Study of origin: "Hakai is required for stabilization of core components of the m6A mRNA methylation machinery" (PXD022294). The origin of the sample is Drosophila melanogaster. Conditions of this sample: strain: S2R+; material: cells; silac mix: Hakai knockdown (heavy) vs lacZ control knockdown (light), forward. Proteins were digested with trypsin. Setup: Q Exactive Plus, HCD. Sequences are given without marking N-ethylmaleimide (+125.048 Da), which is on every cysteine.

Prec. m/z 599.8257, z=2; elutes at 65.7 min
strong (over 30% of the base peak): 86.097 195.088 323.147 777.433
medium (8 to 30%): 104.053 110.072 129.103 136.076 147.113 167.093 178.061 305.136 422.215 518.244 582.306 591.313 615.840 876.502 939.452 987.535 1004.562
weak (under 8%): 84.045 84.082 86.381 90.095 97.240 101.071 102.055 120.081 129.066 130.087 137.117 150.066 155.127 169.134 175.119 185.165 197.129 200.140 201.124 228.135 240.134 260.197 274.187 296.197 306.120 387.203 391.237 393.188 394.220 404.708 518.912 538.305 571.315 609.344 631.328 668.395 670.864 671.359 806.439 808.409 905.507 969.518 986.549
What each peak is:
147.11	y1 +K
260.20	y2 +I
391.24	y3 +M
538.31	y4 +F
609.34	y5 +A
777.43	y7 +PA
876.50	y8 +V
1004.56	y9 +Q
571.32	y10^2 +H
195.09	b2 +GH
323.15	b3 +Q
422.22	b4 +V
808.41	b8
404.71	b8^2
939.45	b9 +M
129.10	y1-18
130.09	y1-17
987.54	y9-17
305.14	b3-18
306.12	b3-17
167.09	a2
394.22	a4
591.31	p-17^2
169.13	internal-VP-28
197.13	internal-VP
200.14	internal-QV-28
228.14	internal-QV
240.13	internal-PAA
387.20	internal-PAAF
518.24	internal-PAAFM
631.33	internal-PAAFMI
84.05	Q-17 immonium
84.08	K-17 immonium
86.10	L/I immonium
101.07	Q immonium
104.05	M immonium
110.07	H immonium
120.08	F immonium
Peptide candidates:
1) GHQVPAAFMIK - firm, 99%
Share of listed intensity explained: 79% | Cleavages seen: 9 of 10 | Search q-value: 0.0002 | Protein: Dipeptidase B, isoform A (Dip-B, Q9VFQ9) | Position in protein: 450-460 | Observed mass: 1197.637 Da | Order taken from the database: P5-A6